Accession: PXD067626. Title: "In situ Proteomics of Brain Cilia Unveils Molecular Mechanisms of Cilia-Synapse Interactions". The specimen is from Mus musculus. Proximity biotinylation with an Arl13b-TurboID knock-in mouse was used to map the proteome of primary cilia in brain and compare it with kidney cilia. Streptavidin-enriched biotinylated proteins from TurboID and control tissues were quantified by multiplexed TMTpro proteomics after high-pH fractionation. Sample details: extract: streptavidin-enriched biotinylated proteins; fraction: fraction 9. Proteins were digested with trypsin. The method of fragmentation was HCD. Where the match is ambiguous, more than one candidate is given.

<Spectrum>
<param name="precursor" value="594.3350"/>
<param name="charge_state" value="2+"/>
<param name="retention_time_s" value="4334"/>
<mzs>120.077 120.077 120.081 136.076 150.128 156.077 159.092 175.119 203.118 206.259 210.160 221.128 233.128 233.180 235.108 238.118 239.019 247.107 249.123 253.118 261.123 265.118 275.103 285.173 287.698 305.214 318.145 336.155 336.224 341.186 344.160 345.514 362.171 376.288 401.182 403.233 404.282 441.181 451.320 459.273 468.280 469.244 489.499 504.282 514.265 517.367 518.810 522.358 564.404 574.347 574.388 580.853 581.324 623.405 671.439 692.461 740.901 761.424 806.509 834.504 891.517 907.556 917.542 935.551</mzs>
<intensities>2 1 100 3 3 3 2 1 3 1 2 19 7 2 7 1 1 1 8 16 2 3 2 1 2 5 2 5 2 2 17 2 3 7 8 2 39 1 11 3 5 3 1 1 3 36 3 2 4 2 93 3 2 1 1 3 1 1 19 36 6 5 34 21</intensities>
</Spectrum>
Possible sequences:
  [TMTpro]-VLGPYTFS [0.99]
Modifications: a TMTpro tag on the N-terminus
Molecular formula: C51[13C]7H87N9[15N]2O15
Calculated monoisotopic mass: 1186.6559 Da
Error: -0.4 ppm
Cleavages seen: 6 of 7
Termini: one end was not made by the enzyme
Residues whose order the peaks leave open: F7-S8
Peak labels: 120.081 = imm. F | 574.388 = b3 | 404.282 = b1 | 834.504 = b5 | 517.367 = b2 | 917.542 = b6-H2O | 935.551 = b6 | 221.128 = internal-TF-CO | 806.509 = a5 | 344.160 = internal-PYT-H2O | 253.118 = y2 | 249.123 = internal-TF | 376.288 = a1 | 235.108 = y2-H2O | 233.128 = internal-PY-CO | 305.214 = whole tag | 907.556 = a6 | 336.155 = y3-H2O | 362.171 = internal-PYT | 136.076 = imm. Y | 265.118 = internal-YT | 261.123 = internal-PY | 318.145 = internal-GPY | 247.107 = internal-YT-H2O | 671.439 = b4